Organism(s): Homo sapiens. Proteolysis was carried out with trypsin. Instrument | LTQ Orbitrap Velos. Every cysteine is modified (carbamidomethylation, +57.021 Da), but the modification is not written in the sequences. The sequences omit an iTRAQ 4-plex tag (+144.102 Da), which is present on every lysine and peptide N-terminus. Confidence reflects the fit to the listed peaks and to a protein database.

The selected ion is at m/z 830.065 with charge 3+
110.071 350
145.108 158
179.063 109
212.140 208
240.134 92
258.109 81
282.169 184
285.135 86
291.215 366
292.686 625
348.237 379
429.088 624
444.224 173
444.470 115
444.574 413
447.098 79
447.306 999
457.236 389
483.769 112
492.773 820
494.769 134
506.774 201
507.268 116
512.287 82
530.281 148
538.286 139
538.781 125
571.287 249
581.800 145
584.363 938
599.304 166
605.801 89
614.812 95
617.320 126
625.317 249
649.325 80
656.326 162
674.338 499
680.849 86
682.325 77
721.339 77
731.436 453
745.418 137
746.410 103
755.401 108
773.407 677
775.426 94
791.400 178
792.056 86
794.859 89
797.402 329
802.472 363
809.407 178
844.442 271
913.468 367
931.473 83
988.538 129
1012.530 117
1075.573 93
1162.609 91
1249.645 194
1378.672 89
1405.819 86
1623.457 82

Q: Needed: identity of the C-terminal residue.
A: It is lysine (K).

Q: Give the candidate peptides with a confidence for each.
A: HTFSGVAS[+79.9663]VESSSGEAFHVGK
Assignment confidence: 99%

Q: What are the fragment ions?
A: 291.215 (y1), 348.237 (y2), 447.306 (y3), 584.363 (y4), 292.686 (y4(2+)), 731.436 (y5), 802.472 (y6), 988.538 (y8), 494.769 (y8(2+)), 1075.573 (y9), 538.286 (y9(2+)), 1162.609 (y10), 581.800 (y10(2+)), 1249.645 (y11), 625.317 (y11(2+)), 1378.672 (y12), 282.169 (b1), 530.281 (b3), 617.320 (b4), 674.338 (b5), 773.407 (b6), 844.442 (b7), 809.407 (y15-98(2+)), 599.304 (b4-18), 656.326 (b5-18), 755.401 (b6-18), 913.468 (b8-98), 457.236 (b8-98(2+)), 1012.530 (b9-98), 506.774 (b9-98(2+)), 571.287 (b10-98(2+)), 614.812 (b11-98(2+)), 794.859 (b15-98(2+)), 745.418 (a6), 797.402 (precursor-98(3+)), 258.109 (GEA internal), 285.135 (FH internal), 110.071 (imm(H)), 145.108 (intact tag), 507.268 (b9-98(2+)+i), 538.781 (y9(2+)+i), 746.410 (a6+i)

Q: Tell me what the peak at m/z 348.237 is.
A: The peak at m/z 348.237 comes from y2, that is, the last 2 residues (GK), charge 1+.

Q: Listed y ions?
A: y1, y2, y3, y4, y5, y6, y8, y9, y10, y11 and y12.

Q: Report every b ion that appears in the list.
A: b1, b3, b4, b5, b6 and b7.

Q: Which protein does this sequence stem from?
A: Alpha-2-HS-glycoprotein (AHSG, P12763, Bos taurus), residues 313 to 333.